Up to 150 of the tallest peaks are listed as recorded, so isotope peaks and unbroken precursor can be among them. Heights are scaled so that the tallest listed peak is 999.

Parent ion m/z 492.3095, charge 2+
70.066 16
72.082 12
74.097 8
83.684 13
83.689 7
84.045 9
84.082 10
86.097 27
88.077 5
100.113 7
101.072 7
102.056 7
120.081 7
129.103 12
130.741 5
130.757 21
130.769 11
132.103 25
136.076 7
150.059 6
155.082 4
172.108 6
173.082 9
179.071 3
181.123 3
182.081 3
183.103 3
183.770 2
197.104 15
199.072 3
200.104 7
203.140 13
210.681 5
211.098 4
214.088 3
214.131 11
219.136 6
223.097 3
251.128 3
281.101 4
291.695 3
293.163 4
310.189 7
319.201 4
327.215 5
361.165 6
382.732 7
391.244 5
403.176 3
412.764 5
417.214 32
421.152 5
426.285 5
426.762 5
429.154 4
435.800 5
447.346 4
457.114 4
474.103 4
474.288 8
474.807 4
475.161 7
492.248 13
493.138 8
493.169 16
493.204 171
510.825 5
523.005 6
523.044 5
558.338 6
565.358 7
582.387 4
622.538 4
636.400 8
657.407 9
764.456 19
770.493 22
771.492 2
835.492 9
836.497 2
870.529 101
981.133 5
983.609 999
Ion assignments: 72.082 imm. V, 84.045 imm. Q-NH3, 86.097 imm. L/I, 101.072 imm. Q, 132.103 y_1, 197.104 b_2-NH3, 203.140 y_2, 214.131 b_2, 291.695 b_5²⁺, 310.189 b_3-NH3, 327.215 b_3, 382.732 b_7-NH3²⁺, 391.244 b_7²⁺, 426.285 b_4, 426.762 b_8²⁺, 558.338 y_5, 565.358 b_5-NH3, 582.387 b_5, 636.400 b_6-NH3, 657.407 y_6, 764.456 b_7-NH3, 770.493 y_7, 771.492 y_7 isotope, 835.492 b_8-NH3, 836.497 b_8-NH3 isotope, 983.609 precursor
Leading candidate: GRLVRAQAL
Reliability: high, 85%
Mods: none; Calculated monoisotopic mass: 982.6036 Da; Precursor error: +0.9 ppm; Intensity explained: 66%; Cleavages seen: 6 of 8; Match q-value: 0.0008; Observed mass: 982.604 Da; Order not fixed by the main ion series: G1-R2, A6-Q7

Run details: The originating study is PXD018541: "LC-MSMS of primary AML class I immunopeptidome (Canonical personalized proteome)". Derived from Homo sapiens. The sample: material: leukemic blasts; clinical group: acute myeloid leukemia; extract: MHC class I peptides. A protease was not used on the sample before the peptides were measured. Run on Q Exactive HF.